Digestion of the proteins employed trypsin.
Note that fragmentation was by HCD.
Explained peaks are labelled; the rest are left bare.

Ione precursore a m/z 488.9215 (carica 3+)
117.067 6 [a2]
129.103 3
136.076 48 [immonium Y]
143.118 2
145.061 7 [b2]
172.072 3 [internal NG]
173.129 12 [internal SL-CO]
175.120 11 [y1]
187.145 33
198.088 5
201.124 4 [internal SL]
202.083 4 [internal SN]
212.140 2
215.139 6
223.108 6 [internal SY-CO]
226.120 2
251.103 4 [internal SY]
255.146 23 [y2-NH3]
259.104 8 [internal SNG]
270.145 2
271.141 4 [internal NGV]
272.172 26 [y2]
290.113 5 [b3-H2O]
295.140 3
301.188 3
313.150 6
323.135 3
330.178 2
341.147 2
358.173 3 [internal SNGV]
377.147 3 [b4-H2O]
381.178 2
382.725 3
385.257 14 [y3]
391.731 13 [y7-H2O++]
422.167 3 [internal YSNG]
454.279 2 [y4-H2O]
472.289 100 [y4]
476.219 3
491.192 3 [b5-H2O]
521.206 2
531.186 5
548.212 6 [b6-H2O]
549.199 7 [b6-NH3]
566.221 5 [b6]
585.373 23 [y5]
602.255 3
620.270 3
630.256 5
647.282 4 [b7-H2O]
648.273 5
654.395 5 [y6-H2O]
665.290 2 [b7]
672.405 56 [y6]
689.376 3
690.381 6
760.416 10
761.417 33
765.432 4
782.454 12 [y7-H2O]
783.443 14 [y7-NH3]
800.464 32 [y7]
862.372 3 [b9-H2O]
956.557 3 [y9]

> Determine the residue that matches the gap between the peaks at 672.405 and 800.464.
Observed difference: 128.059. Matching residue: glutamine (Q). Residue mass: 128.059.

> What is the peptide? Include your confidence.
{"GSYSNGVQSLSLPR": "99%"}